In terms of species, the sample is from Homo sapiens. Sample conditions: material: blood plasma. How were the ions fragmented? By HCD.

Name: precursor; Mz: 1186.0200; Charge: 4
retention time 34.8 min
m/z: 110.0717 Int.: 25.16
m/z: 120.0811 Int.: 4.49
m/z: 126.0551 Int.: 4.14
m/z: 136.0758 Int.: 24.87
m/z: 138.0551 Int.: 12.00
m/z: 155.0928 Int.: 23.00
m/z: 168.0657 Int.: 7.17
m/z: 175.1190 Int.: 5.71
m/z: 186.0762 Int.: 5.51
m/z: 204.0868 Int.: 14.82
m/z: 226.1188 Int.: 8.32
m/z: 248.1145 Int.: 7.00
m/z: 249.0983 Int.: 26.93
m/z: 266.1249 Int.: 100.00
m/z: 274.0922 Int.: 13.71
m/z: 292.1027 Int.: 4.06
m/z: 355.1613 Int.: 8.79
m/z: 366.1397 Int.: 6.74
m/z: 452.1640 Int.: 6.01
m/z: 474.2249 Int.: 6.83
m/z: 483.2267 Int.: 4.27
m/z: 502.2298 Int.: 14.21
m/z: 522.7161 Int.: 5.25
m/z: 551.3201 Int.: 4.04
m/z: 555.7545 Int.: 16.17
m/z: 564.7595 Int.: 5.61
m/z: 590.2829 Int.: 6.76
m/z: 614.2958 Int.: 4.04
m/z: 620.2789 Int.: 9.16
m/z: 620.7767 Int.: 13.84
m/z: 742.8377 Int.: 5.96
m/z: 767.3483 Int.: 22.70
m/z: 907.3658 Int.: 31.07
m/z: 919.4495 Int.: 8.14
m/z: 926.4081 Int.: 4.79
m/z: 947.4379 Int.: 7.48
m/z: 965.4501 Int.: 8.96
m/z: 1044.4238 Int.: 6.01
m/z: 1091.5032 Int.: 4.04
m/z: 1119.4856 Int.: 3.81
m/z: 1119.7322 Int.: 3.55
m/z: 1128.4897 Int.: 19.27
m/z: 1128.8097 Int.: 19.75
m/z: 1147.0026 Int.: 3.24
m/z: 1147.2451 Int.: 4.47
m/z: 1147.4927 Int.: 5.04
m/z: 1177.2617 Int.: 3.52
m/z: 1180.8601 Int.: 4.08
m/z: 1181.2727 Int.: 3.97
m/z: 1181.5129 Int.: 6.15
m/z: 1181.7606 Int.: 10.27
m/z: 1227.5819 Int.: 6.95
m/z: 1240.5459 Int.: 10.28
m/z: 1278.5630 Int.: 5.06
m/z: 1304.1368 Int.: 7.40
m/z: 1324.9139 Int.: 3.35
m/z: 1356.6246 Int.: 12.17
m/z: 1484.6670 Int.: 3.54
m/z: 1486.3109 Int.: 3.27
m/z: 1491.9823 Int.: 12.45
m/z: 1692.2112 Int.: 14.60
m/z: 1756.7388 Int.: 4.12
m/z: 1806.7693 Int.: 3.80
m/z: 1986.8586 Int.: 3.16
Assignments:
- 110.0717: H immonium
- 120.0811: F immonium
- 136.0758: Y immonium
- 226.1188: QP internal
- 248.1145: b(2)-H2O
- 249.0983: b(2)-NH3
- 266.1249: b(2)
- 355.1613: PQE internal
- 474.2249: b(8)-H2O 2+
- 483.2267: b(8) 2+
- 502.2298: PQEF internal
- 555.7545: b(9)-H2O 2+
- 564.7595: b(9) 2+
- 590.2829: PTYVE internal
- 614.2958: b(10) 2+
- 620.2789: b(5)
- 767.3483: b(6)
- 947.4379: b(8)-H2O
- 965.4501: b(8)
- 1227.5819: b(10)
- 1356.6246: b(11)
Candidate peptides:
  HQPQEFPTYVEPTNDEIC[Carbamidomethyl]EAFRKDPKEYANQFM[Oxidation]WEYST | uncertain, 60%
  anything else | uncertain, 40%